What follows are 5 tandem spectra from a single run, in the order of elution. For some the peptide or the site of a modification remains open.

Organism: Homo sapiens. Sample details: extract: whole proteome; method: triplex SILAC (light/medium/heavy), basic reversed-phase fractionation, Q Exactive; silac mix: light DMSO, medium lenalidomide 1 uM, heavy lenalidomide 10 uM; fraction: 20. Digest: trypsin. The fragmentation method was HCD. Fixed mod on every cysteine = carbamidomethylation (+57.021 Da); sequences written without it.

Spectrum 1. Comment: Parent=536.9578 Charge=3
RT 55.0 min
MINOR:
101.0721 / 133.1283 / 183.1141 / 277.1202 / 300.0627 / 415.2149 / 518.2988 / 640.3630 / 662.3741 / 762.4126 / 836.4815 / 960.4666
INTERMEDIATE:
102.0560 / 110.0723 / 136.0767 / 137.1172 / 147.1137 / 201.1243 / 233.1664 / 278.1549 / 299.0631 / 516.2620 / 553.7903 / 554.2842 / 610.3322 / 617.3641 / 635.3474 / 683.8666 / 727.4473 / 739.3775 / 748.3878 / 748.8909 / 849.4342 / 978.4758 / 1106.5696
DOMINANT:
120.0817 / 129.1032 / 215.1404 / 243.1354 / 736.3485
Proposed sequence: LEFIKEIGYTHMK (confident, 99%)
PTMs: none | Mass error: +8.3 ppm | From protein: Replication factor C subunit 2 (RFC2, P35250)
Peak labels:
y1	147.1137
y2	278.1549
y3	415.2149
y4	516.2620
y6	736.3485
y7	849.4342
y8	978.4758
y9	1106.5696
y9^2	553.7903
y10^2	610.3322
y11^2	683.8666
y12^2	748.3878
b2	243.1354
y1-H2O	129.1032
y8-H2O	960.4666
y12-H2O^2	739.3775
a2	215.1404
int(EF)	277.1202
int(EFIK)	518.2988
imm E	102.0560
imm H	110.0723
imm F	120.0817
imm Y	136.0767
y12^2 isotope	748.8909

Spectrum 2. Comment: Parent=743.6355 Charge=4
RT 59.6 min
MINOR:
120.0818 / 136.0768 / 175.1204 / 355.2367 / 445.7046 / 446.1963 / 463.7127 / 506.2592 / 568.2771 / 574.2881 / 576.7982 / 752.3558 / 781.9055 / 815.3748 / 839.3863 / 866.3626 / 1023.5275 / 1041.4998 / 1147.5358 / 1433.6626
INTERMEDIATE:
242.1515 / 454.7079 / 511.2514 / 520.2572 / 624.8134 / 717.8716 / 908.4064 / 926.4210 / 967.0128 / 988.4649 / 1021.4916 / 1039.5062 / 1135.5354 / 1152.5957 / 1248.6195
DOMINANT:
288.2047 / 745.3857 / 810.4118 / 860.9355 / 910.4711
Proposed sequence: LGGHCLNSSLLVTGQPCGDRHPVLDLR (probable, 90%)
PTMs: only the fixed ones | Mass error: +7.1 ppm | From protein: Helicase ARIP4 (RAD54L2, Q9Y4B4)
Peak labels:
y1	175.1204
y2	288.2047
y12^2	717.8716
y13^2	781.9055
y14^2	810.4118
y15^2	860.9355
y15^3	574.2881
y16^2	910.4711
y17^2	967.0128
b7	752.3558
b8	839.3863
b9	926.4210
b9^2	463.7127
b10	1039.5062
b10^2	520.2572
b11	1152.5957
b11^2	576.7982
b9-H2O	908.4064
b9-H2O^2	454.7079
b10-H2O	1021.4916
b10-H2O^2	511.2514

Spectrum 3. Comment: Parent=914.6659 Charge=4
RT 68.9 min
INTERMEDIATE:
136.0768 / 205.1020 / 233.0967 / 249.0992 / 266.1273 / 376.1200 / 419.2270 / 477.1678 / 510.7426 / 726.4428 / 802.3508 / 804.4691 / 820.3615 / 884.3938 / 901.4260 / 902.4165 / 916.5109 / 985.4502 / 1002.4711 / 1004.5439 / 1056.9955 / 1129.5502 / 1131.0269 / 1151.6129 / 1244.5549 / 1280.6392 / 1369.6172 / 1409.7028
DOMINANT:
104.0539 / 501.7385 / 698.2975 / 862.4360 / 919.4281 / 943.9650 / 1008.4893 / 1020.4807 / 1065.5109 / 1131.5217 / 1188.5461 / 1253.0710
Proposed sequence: QHPPADSSVTMEDMNEYSNIEEFAEGSKINASK (confident, 99%)
PTMs: none | Mass error: +7.0 ppm | From protein: Heterogeneous nuclear ribonucleoprotein D-like (HNRNPDL, O14979)
Peak labels:
y4	419.2270
y8	804.4691
y10	1004.5439
y11	1151.6129
y12	1280.6392
y13	1409.7028
y16^2	862.4360
y17^2	943.9650
y18^2	1008.4893
y19^2	1065.5109
y20^2	1131.0269
y21^2	1188.5461
y22^2	1253.0710
b2	266.1273
b8	820.3615
b9	919.4281
b10	1020.4807
b10^2	510.7426
b13^2	698.2975
y19-NH3^2	1056.9955
y22-NH3^2	1244.5549
b2-NH3	249.0992
b8-H2O	802.3508
b9-H2O	901.4260
b9-NH3	902.4165
b10-H2O	1002.4711
b10-H2O^2	501.7385
int(TM-CO)	205.1020
int(TM)	233.0967
int(MED)	376.1200
int(TMED)	477.1678
imm M	104.0539
imm Y	136.0768
y20^2 isotope	1131.5217

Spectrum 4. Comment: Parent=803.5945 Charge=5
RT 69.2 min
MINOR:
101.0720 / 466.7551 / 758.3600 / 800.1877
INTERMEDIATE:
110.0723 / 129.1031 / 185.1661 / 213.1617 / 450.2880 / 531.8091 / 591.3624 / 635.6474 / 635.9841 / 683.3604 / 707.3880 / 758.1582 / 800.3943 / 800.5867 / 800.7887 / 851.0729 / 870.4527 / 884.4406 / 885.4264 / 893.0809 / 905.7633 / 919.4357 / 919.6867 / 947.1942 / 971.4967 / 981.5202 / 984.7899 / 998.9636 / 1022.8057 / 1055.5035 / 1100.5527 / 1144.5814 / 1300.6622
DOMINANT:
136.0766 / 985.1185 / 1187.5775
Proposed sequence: VLQHAASNKLFEGENEHLSSMNNYLSETYQEFRK (probable, 90%)
PTMs: none | Mass error: +8.6 ppm | From protein: Ras GTPase-activating-like protein IQGAP2 (IQGAP2, Q13576)
Peak labels:
y3	450.2880
y6	870.4527
y7	971.4967
y8	1100.5527
y9	1187.5775
y10	1300.6622
y16^2	998.9636
y17^2	1055.5035
y24^3	984.7899
b2	213.1617
b7	707.3880
b10^2	531.8091
b16^2	884.4406
b17^3	635.6474
b23^3	851.0729
y1-H2O	129.1031
b9-NH3^2	466.7551
a2	185.1661
precursor-NH3^5	800.1877
imm Q	101.0720
imm H	110.0723
imm Y	136.0766
b17^3 isotope	635.9841
precursor-NH3^5 isotope	800.3943
y24^3 isotope	985.1185

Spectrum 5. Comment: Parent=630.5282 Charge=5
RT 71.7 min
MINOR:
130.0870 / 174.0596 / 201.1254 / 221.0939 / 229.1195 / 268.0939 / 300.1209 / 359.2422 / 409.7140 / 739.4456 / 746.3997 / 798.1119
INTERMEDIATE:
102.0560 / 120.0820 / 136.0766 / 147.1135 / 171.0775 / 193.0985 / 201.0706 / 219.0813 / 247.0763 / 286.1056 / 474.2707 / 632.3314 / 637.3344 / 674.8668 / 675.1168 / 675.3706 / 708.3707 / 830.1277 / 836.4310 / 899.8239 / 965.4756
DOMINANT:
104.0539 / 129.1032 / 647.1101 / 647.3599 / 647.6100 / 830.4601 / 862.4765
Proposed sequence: MDSTEPPYSQKRYEEIVKEVSTYIKK (possible, 60%); or anything else (possible, 40%)
Peak labels:
y1	147.1135
y6	739.4456
y20^3	830.1277
y21^3	862.4765
b2	247.0763
y1-H2O	129.1032
y1-NH3	130.0870
a2	219.0813
imm E	102.0560
imm M	104.0539
imm Y	136.0766
y20^3 isotope	830.4601